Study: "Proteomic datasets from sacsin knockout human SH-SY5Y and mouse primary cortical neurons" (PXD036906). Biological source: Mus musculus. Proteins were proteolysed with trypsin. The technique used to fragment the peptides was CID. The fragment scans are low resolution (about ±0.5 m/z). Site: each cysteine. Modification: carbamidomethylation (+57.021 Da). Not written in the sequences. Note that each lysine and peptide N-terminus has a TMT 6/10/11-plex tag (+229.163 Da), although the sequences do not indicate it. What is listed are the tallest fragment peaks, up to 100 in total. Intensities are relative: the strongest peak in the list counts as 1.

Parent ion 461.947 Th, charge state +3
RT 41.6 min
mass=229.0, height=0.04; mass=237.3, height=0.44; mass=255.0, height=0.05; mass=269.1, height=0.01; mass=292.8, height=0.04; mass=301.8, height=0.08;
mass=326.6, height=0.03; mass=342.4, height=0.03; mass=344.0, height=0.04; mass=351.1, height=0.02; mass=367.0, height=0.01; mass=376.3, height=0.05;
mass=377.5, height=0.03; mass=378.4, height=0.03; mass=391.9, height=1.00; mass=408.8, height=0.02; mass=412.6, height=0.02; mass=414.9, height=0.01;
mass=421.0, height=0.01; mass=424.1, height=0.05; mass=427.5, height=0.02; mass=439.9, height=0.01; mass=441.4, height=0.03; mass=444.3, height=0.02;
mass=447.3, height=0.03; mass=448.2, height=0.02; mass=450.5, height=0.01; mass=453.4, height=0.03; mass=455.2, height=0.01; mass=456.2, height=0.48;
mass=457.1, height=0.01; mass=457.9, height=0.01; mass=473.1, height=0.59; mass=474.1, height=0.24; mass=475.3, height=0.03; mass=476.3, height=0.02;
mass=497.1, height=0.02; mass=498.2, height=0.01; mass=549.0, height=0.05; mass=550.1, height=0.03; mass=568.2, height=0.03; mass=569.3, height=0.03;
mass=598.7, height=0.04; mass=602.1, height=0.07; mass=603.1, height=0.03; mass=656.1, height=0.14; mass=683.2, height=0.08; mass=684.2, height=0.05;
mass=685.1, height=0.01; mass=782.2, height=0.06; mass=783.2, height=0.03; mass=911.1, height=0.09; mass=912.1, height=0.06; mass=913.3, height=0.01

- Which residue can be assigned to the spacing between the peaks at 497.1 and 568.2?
  Here the gap is 71.1, a match for alanine (A) with its residue mass of 71.0.

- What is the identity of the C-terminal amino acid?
  K, lysine.

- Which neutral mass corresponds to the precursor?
  Neutral mass: 1382.819 Da; formula: (m/z − 1.00728) × 3.

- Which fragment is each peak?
  237.3: y_2++, 301.8: y_3++, 351.1: y_4++, 376.3: y_1, 391.9: b_6++, 473.1: y_2, 474.1: y_2 isotope, 497.1: b_3, 568.2: b_4, 602.1: y_3, 603.1: y_3 isotope, 683.2: b_5, 782.2: b_6, 783.2: b_6 isotope, 911.1: b_7, 912.1: b_7 isotope

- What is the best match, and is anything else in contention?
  {"APVADVEPK": 0.98}

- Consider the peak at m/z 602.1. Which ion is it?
  The peak at m/z 602.1 belongs to y_3, i.e. the last 3 residues (EPK), charge 1+.

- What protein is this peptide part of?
  Protein piccolo (Pclo, Q9QYX7), residues 690 to 698.

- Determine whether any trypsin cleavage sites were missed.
  There are none.